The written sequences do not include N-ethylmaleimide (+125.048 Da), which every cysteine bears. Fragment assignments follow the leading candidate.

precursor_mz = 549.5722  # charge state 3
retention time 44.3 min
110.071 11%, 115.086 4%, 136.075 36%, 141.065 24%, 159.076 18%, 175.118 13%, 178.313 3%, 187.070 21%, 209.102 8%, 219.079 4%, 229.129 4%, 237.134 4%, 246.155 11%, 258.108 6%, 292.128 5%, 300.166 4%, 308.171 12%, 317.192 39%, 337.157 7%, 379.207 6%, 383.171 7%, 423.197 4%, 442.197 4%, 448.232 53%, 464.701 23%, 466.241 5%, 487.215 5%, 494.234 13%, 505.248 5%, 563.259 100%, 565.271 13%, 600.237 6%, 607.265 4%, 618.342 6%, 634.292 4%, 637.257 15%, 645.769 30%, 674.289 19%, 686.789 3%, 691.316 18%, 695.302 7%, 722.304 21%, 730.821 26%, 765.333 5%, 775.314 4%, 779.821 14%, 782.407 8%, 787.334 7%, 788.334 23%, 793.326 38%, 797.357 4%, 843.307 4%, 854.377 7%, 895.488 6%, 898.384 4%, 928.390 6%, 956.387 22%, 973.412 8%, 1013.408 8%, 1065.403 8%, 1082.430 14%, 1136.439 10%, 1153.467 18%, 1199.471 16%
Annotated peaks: 563.26 (y5) | 448.23 (y4) | 317.19 (y3) | 793.33 (b7) | 136.08 (Imm-Y) | 645.77 (y10^2) | 730.82 (y12^2) | 788.33 (y13^2) | 956.39 (b8) | 187.07 (b2) | 722.30 (y12-17^2) | 674.29 (y6-17) | 691.32 (y6) | 1153.47 (y9) | 159.08 (a2) | 1199.47 (b10) | 637.26 (y10-17^2) | 779.82 (y13-17^2) | 1082.43 (y8) | 565.27 (b6) | 175.12 (y1) | 494.23 (b5) | 308.17 (internal-AVH) | 246.16 (y2) | 110.07 (Imm-H) | 1136.44 (y9-17) | 209.10 (internal-HA) | 1065.40 (y8-17) | 695.30 (y11^2) | 854.38 (y7) | 337.16 (y6-18^2) | 600.24 (b10^2) | 379.21 (internal-AVHA) | 258.11 (b3) | 928.39 (a8) | 292.13 (internal-YQ) | 765.33 (a7) | 466.24 (a5) | 423.20 (internal-DAVH) | 237.13 (internal-VH) | 775.31 (b7-18) | 300.17 (y3-17) | 229.13 (y2-17) | 686.79 (y11-17^2)
Ranking:
  ADAVHACYQDMAAR (high)
Monoisotopic mass: 1645.6977 Da | Error: -1.8 ppm | Share of listed intensity explained: 83%

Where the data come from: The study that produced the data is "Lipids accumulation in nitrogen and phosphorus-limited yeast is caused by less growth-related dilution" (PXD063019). Species in the dataset: Yarrowia lipolytica and Rhodotorula toruloides. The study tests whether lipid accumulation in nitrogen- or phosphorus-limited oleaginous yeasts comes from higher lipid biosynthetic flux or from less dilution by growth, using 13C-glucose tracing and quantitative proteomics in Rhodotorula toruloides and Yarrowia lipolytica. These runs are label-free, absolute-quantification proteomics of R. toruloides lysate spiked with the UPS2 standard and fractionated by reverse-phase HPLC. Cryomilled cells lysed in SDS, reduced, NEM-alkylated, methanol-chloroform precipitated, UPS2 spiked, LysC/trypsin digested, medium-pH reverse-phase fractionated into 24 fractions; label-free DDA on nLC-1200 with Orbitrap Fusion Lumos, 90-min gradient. Conditions of this sample: strain: IFO0880; material: cells; method: label-free data-dependent acquisition, Orbitrap Fusion Lumos. The peptides result from digestion with trypsin. Fragmented by HCD.